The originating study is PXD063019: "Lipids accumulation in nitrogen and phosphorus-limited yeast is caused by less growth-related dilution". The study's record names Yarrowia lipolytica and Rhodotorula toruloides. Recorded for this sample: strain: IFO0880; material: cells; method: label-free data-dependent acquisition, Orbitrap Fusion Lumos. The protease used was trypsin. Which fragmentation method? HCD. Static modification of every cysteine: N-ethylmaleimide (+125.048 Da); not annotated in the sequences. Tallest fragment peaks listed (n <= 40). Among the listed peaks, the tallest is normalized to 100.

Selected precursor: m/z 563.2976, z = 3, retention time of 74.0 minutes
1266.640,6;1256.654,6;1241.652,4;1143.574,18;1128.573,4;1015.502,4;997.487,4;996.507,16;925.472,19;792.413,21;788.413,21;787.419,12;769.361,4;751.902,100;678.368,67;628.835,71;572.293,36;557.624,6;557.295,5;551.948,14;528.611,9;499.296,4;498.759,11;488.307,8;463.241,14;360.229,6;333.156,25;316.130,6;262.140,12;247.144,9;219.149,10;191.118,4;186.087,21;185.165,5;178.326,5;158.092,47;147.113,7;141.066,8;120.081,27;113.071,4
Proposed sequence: NAFVIFAHGQDLLDK
Confidence: 99%
Mods: none
Elemental formula: C78H118N20O22
Bonds covered: 11 of 14
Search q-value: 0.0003
Observed mass: 1686.871 Da
Order taken from the database: G9-D11
Fragment annotation:
immonium F	120.081
y1	147.113
a2	158.092
b2	186.087
int FV-28	219.149
int FV	247.144
y2	262.140
b3-17	316.130
b3	333.156
int FVI	360.229
y8^2+	463.241
y4	488.307
y9^2+	498.759
parent-18^3+	557.295
parent-17^3+	557.624
y10^2+	572.293
y11^2+	628.835
y12^2+	678.368
y13^2+	751.902
y14^2+	787.419
y7	788.413
y8	925.472
y9	996.507
y10	1143.574
y11	1256.654